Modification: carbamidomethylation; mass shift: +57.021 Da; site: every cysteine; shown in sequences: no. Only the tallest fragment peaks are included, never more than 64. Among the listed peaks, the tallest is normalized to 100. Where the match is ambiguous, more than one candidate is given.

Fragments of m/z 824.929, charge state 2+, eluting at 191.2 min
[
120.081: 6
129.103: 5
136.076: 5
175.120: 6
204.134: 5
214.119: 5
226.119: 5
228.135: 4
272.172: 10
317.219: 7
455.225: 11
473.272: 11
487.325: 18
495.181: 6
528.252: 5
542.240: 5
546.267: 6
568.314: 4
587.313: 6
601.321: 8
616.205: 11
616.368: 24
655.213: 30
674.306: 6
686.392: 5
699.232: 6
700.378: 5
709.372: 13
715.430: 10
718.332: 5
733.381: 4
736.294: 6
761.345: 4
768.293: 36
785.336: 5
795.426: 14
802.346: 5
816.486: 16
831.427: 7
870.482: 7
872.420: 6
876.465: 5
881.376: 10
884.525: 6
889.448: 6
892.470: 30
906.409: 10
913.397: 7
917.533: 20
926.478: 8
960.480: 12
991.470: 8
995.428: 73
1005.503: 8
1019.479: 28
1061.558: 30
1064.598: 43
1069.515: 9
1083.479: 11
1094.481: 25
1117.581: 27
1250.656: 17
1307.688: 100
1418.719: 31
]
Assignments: 204.134 y(2) +GK, 317.219 y(3) +L, 487.325 y(5) +GL, 616.368 y(6) +E, 715.430 y(7) +V, 816.486 y(8) +T, 917.533 y(9) +T, 1064.598 y(10) +F, 1250.656 y(12) +GE, 1307.688 y(13) +G, 214.119 b(3) +GGV, 129.103 y(1)-H2O, 1418.719 y(14)-NH3, 709.372 y(14)-H2O^2, 120.081 F immonium
Plausible peptides:
1. GGVQGGEFTTVEGLLGK: 90%
Mods: none
Share of listed intensity explained: 36%
Bonds covered: 11 of 16
Protein: ZPR1 zinc finger domain-containing protein (BN1205_069930, A0A125YM21)
Location: 399-415
Taxon: Toxoplasma gondii
Observed mass: 1647.843 Da

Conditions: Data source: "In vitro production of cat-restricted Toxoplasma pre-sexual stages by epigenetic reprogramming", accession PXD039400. Organisms in this study: Homo sapiens and Toxoplasma gondii RH. The sample: strain: RH AP2XII-1 mAID / AP2XI-2 mAID; material: infected human foreskin fibroblast cells; genotype: AP2XII-1 and AP2XI-2 conditional double knockdown (auxin-inducible degron); treatment: indole-3-acetic acid (AP2 depletion); time: 48 h; medium: DMEM with 10% fetal bovine serum. Digested with trypsin. Instrument for these spectra: Q Exactive HF.